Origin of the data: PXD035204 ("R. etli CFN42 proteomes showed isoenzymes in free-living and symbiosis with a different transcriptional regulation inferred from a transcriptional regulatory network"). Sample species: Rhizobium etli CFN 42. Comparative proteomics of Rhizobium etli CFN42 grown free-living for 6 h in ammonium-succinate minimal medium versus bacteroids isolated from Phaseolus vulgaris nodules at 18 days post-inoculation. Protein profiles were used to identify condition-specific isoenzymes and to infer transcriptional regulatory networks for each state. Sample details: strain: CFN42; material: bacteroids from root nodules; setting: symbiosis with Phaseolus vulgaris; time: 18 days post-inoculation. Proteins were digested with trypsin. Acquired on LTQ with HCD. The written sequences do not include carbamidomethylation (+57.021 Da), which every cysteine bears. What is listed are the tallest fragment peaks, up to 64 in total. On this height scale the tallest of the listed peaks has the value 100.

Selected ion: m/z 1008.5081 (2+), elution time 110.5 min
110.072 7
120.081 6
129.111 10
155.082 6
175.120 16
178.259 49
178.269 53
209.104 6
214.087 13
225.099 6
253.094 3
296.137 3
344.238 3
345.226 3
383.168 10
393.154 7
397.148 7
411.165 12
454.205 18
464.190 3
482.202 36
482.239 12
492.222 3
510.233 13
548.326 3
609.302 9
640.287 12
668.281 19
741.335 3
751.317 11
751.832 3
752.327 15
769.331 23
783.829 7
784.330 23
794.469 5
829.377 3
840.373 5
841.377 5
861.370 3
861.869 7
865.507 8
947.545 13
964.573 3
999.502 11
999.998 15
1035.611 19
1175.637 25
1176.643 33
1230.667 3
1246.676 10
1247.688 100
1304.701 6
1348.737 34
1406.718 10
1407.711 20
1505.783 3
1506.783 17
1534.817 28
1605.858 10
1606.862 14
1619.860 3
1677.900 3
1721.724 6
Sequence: GESHAWTPDAVAALQHAVR (prob. 0.99)
Mods: none
Chemical formula: C88H134N28O27
Calculated monoisotopic mass: 2014.9973 Da
Precursor error: +2.1 ppm
From protein: Glutamate synthase [NADPH] large chain (gltB, Q2K4B4)
Position in protein: 842-860
Measured neutral mass: 2015.002 Da
What each peak is: 1247.688: y12, 482.202: b5, 1348.737: y13, 1534.817: y14, 769.331: b7, 1035.611: y10, 668.281: b6, 454.205: a5, 175.120: y1, 999.998: parent-NH3^2+, 1606.862: y15 iso1, 947.545: y9-NH3, 411.165: b4, 640.287: a6, 999.502: parent-H2O^2+, 751.317: b7-H2O, 1605.858: y15, 383.168: a4, 865.507: y8, 393.154: b4-H2O, 110.072: imm(H), 225.099: SH internal, 209.104: HA internal, 794.469: y7, 296.137: SHA internal, 1230.667: y12-NH3, 345.226: y3, 741.335: a7, 964.573: y9, 464.190: b5-H2O